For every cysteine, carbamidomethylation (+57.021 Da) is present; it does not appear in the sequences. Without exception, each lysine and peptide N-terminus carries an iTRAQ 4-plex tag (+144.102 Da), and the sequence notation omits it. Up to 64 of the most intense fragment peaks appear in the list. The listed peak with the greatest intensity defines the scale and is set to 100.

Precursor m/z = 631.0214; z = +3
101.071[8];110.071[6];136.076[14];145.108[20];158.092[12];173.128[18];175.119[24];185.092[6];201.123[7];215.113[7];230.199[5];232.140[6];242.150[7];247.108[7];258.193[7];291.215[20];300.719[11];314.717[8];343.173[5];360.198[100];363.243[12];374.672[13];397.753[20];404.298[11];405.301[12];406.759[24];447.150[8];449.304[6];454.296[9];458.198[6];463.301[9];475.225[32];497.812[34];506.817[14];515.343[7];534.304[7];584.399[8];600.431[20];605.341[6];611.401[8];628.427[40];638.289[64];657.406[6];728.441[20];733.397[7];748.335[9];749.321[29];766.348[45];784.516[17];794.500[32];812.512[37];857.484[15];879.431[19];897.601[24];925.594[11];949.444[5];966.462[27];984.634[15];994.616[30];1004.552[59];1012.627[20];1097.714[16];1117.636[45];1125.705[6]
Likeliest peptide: RLTLPSLSLQYDGAGR
Match confidence: 99%
Elemental formula: C80[13C]3H139N24[15N]O25
Calculated monoisotopic mass: 1890.0445 Da
Explained intensity: 77%
From protein: Alpha-N-acetylgalactosaminide alpha-2,6-sialyltransferase 2 (St6galnac2, C0J8I2)
Residues: 266-281
Species: Mus musculus
Peak identities:
| m/z | ion |
|---|---|
| 360.20 | y4+ |
| 638.29 | y6+ |
| 766.35 | y7+ |
| 628.43 | b4+ |
| 812.51 | b6+ |
| 497.81 | b8-H2O++ |
| 475.23 | y5+ |
| 794.50 | b6-H2O+ |
| 994.62 | b8-H2O+ |
| 749.32 | y7-NH3+ |
| 966.46 | y9+ |
| 406.76 | b6++ |
| 897.60 | a7+ |
| 175.12 | y1+ |
| 397.75 | b6-H2O++ |
| 145.11 | whole tag |
| 600.43 | a4+ |
| 1012.63 | b8+ |
| 879.43 | y8+ |
| 173.13 | int SL-CO |
| 784.52 | a6+ |
| 1097.71 | a9+ |
| 984.63 | a8+ |
| 506.82 | b8++ |
| 136.08 | imm Y |
| 374.67 | y7-H2O++ |
| 158.09 | y1-NH3+ |
| 363.24 | b5++ |
| 925.59 | b7+ |
| 463.30 | b7++ |
| 454.30 | b7-H2O++ |
| 748.34 | y7-H2O+ |
| 314.72 | b4++ |
| 611.40 | b4-NH3+ |
| 101.07 | imm Q |
| 242.15 | int LQ |
| 201.12 | int SL |
| 215.11 | y2-NH3+ |
| 515.34 | b3+ |
| 232.14 | y2+ |
| 185.09 | int PS |
| 1125.71 | b9+ |
| 458.20 | y5-NH3+ |
| 343.17 | y4-NH3+ |
| 949.44 | y9-NH3+ |

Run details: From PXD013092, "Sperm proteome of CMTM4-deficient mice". Species of origin: Mus musculus. Conditions of this sample: material: sperm; itraq mix: Cmtm4 knockout and wild type. The peptides result from digestion with trypsin. The instrument was Q Exactive.